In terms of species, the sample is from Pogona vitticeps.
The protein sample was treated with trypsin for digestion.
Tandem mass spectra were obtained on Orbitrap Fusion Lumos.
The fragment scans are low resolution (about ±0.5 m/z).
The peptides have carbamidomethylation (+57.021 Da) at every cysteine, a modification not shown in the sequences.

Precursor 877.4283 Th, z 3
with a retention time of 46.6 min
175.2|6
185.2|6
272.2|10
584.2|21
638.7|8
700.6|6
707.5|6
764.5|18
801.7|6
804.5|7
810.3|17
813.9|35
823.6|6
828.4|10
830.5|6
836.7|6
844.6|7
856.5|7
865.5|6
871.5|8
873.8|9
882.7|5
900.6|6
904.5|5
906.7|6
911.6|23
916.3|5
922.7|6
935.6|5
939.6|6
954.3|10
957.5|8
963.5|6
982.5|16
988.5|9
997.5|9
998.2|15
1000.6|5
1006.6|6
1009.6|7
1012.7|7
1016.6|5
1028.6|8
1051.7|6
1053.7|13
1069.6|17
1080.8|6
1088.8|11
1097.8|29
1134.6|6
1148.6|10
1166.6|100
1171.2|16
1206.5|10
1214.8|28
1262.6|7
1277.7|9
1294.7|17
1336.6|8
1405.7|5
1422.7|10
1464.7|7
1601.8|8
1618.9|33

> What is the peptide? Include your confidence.
TTSFAESCKPVQQPSAFGSMKVSR
Certainty: 0.99

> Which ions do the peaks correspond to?
1166.6 y(11), 1618.9 y(15), 1097.8 y(20)²⁺, 1214.8 y(22)²⁺, 911.6 y(8), 584.2 y(11)²⁺, 764.5 y(7), 1069.6 y(10), 810.3 y(22)³⁺ or y(15)²⁺, 1294.7 y(12), 982.5 y(9), 1171.2 y(21)²⁺, 1088.8 y(20)-H2O²⁺, 272.2 b(3)-H2O, 954.3 y(17)²⁺, 1422.7 y(13), 1148.6 y(11)-H2O, 873.8 y(16)²⁺, 997.5 y(18)²⁺, 988.5 y(18)-H2O²⁺, 1277.7 y(12)-NH3, 1336.6 b(12), 1601.8 y(15)-NH3, 871.5 prec-H2O³⁺, 1464.7 b(13), 707.5 y(6), 185.2 b(2)-H2O, 1405.7 y(13)-NH3

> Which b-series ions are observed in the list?
b12 and b13.

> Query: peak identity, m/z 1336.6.
m/z 1336.6, ion b(12), the first 12 residues (TTSFAESCKPVQ), charge 1+.

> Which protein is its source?
Glycogen synthase kinase-3 beta (GSK3B, A0ABM5FQZ5), residues 7 to 30.